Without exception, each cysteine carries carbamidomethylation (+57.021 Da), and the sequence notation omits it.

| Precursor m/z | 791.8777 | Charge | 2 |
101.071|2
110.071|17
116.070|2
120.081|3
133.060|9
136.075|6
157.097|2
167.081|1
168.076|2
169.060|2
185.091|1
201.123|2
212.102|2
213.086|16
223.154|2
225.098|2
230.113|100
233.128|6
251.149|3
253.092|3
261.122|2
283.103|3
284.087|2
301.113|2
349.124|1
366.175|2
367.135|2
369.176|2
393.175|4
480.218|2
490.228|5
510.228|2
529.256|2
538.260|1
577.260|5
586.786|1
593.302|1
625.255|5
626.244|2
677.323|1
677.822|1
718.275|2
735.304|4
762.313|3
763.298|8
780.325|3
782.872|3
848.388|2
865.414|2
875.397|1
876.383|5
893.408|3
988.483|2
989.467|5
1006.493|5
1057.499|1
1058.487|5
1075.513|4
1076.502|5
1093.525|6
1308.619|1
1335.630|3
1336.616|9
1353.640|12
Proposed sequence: QGDLNDHLLSPYPN (confidence 0.99)
Mods: none
Chemical formula: C69H103N19O24
Calculated mass: 1581.7423 Da
Mass error: -0.9 ppm
Share of listed intensity explained: 92%
Precursor neutral mass: 1581.741 Da
Order taken from the database: Q1-D3, L4-H7
Peak identities:
ion	m/z
a1	101.071
imm H	110.071
y1	133.060
imm Y	136.075
internal SP-CO	157.097
internal SP-H2O	167.081
b2-H2O	168.076
b2-NH3	169.060
internal SP	185.091
internal LS	201.123
y2-H2O	212.102
y2-NH3	213.086
internal HL-CO	223.154
internal DH-CO	225.098
y2	230.113
internal PY-CO	233.128
internal HL	251.149
internal DH	253.092
internal PY	261.122
b3-H2O	283.103
b3-NH3	284.087
b3	301.113
internal DHL	366.175
internal NDH	367.135
y3	393.175
internal LNDH	480.218
y4	490.228
b5-H2O	510.228
b10-H2O^2+	538.260
y5	577.260
b11-H2O^2+	586.786
b6-H2O	625.255
b6-NH3	626.244
b12^2+	677.323
b12^2+ isotope	677.822
b7-H2O	762.313
b7-NH3	763.298
b7	780.325
prec-H2O^2+	782.872
a8	865.414
b8-H2O	875.397
b8-NH3	876.383
b8	893.408
b9-H2O	988.483
b9-NH3	989.467
b9	1006.493
b10-H2O	1075.513
b10-NH3	1076.502
b10	1093.525
b12-H2O	1335.630
b12-NH3	1336.616
b12	1353.640

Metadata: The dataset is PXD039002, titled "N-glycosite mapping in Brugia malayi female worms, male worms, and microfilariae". Origin (species): Brugia malayi. Sample details: material: microfilariae; time: microfilariae; treatment: PNGase F deglycosylation in 18O water; extract: total tryptic peptides (no enrichment). Enzyme: trypsin. How were the spectra acquired? On Q Exactive, using HCD.